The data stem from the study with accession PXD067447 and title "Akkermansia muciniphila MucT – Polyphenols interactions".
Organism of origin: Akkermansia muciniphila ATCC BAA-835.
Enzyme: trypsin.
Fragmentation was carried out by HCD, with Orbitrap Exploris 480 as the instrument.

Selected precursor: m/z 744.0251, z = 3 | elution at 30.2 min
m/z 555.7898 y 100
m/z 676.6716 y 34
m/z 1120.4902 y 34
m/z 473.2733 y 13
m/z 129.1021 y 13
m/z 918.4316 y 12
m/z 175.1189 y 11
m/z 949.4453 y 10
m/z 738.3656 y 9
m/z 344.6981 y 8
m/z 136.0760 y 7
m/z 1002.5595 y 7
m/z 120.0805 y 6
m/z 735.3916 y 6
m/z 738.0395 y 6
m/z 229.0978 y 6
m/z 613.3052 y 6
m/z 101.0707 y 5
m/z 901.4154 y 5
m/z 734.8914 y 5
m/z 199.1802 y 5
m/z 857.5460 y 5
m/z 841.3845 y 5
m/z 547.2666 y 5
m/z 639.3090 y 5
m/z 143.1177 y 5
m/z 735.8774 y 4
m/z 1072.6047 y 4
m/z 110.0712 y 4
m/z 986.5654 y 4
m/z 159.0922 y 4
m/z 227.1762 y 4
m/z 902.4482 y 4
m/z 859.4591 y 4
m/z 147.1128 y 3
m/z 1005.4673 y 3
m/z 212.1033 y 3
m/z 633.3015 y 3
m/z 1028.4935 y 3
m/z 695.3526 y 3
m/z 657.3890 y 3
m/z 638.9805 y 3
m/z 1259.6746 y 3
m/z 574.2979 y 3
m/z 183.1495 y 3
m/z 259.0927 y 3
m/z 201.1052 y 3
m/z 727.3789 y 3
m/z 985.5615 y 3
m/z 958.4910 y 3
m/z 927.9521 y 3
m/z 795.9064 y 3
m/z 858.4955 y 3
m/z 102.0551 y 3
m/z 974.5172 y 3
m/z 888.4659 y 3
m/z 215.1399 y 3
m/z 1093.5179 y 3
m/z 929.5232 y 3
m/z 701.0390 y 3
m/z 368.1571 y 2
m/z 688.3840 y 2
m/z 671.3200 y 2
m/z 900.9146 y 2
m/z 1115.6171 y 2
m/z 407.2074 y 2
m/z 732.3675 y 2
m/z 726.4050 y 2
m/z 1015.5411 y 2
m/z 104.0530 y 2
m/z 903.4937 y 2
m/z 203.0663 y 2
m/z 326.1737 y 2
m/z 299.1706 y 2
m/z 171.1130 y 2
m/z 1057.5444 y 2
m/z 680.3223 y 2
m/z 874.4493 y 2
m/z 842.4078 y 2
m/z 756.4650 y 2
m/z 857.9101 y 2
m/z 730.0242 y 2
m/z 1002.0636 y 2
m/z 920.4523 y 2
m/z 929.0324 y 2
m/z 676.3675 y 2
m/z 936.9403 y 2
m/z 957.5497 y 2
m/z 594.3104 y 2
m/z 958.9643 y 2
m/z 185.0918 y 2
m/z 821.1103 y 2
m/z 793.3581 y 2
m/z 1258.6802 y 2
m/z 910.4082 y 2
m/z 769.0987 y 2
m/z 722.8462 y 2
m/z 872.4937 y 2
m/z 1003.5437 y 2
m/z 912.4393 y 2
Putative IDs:
* SDLPSFSRDDIRYAAEMTR, 90%
Formula: C94H148N28O33S
Matched intensity: 47%
Protein's organism: Akkermansia muciniphila
Interpreted peaks:
  175.1189 y1
  407.2074 y3
  841.3845 y7
  555.7898 y9++
  613.3052 y10++
  638.9805 y16+++
  676.6716 y17+++
  203.0663 b2
  1005.4673 b9
  1120.4902 b10
  695.3526 b12++
  912.4393 b16++
  900.9146 y15-NH3++
  949.4453 y16-NH3++
  326.1737 internal DLP
  102.0551 imm(E)
  104.0530 imm(M)
  120.0805 imm(F)
  136.0760 imm(Y)
  639.3090 y16+++ isotope